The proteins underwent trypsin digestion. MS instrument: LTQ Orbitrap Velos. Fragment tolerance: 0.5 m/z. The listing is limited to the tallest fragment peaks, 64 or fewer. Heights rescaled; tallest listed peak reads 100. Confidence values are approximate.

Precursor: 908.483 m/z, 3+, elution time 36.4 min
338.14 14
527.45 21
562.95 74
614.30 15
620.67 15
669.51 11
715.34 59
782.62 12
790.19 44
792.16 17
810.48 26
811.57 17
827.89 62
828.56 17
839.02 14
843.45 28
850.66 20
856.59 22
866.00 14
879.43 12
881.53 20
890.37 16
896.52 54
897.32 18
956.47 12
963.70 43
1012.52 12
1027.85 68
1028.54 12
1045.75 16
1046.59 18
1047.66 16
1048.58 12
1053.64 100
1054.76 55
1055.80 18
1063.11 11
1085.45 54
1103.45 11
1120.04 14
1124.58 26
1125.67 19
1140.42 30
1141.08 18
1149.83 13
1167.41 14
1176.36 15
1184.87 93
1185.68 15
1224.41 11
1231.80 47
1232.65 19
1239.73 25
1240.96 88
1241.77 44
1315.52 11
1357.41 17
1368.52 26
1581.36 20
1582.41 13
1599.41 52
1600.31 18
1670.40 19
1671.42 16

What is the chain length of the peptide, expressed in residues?
A total of 24 residues.

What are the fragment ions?
338.14 is b3-H2O; 527.45 is y9^2+; 562.95 is y10^2+; 614.30 is y5; 669.51 is b12-H2O^2+; 715.34 is y6; 790.19 is y21^3+; 792.16 is y14^2+; 827.89 is y22^3+; 843.45 is y7; 856.59 is y15^2+; 879.43 is b8-H2O; 956.47 is y8; 963.70 is y17^2+; 1012.52 is b9; 1027.85 is y18^2+; 1046.59 is b19-H2O^2+; 1053.64 is y9; 1054.76 is y9 M+1; 1085.45 is y19^2+; 1124.58 is y10; 1125.67 is y10 M+1; 1176.36 is b21^2+; 1184.87 is y21^2+; 1231.80 is b22-H2O^2+; 1239.73 is y11; 1240.96 is b22^2+ or y22^2+; 1368.52 is y12

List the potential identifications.
* EIIAQDKVDETLEDAPLKTLQEPK: 0.99

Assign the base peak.
The peak at m/z 1053.64 is the ion y9, which here means the last 9 residues (PLKTLQEPK), charge 1+.

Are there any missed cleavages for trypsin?
The sequence shows 2: after K7 and K18.